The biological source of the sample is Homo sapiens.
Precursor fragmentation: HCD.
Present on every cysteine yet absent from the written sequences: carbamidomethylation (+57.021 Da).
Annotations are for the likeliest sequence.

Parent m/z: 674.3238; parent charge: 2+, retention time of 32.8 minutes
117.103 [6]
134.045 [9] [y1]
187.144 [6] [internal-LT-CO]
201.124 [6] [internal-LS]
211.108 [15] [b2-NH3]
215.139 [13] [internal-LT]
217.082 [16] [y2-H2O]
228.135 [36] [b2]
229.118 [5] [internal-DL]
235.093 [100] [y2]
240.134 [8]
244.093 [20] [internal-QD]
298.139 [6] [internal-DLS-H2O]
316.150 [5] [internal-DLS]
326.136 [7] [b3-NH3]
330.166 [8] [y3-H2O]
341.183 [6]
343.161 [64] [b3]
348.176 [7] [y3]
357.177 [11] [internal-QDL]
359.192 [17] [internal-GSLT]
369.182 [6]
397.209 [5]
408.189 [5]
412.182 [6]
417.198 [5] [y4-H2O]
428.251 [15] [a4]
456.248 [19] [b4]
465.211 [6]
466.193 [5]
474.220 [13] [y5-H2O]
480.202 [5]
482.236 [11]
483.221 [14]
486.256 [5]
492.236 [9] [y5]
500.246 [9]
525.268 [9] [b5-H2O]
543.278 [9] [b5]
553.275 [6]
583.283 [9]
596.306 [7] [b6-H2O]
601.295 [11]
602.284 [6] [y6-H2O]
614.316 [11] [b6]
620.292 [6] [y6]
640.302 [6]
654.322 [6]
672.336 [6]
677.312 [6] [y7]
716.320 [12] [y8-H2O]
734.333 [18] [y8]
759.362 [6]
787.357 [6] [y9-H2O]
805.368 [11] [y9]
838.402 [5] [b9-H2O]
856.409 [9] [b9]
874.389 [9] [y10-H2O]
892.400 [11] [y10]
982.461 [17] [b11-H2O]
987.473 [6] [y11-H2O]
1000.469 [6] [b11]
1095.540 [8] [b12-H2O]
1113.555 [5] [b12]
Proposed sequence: VQDLSAGGQGSLTD, 99%
Modified residues: none
Molecular formula: C54H90N16O24
Mass error: +1.2 ppm
Intensity explained: 80%
Cleavages seen: 11 of 13
Protein: Alpha-taxilin (TXLNA, P40222)
Location: 485-498
Protein's organism: Homo sapiens